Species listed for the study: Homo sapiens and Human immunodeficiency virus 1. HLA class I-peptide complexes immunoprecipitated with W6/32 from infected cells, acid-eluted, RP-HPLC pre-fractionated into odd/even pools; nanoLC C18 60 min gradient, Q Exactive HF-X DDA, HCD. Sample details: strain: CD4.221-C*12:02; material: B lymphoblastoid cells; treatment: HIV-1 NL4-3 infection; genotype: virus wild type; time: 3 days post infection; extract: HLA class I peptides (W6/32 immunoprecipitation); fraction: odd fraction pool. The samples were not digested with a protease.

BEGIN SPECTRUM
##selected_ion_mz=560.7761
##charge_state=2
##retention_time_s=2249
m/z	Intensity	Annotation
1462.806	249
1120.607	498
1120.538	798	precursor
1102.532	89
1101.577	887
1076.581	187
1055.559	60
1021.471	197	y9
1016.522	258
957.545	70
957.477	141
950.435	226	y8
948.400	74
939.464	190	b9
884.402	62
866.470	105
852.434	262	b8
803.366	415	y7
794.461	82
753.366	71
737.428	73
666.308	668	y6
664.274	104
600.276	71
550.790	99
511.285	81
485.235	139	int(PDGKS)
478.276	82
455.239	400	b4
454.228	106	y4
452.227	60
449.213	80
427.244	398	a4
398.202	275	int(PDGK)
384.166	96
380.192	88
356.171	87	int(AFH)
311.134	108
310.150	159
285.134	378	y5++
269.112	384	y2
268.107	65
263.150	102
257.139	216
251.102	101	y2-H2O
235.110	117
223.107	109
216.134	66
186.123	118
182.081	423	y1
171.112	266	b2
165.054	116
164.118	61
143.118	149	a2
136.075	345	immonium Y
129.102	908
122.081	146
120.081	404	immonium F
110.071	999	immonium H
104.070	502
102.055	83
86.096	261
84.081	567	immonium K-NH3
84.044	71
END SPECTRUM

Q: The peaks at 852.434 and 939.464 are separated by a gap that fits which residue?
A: Gap 87.030: serine (S), residue mass 87.032.

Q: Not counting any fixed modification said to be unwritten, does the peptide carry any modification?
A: The answer is no.

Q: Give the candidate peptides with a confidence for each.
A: VAFHPDGKSY 0.99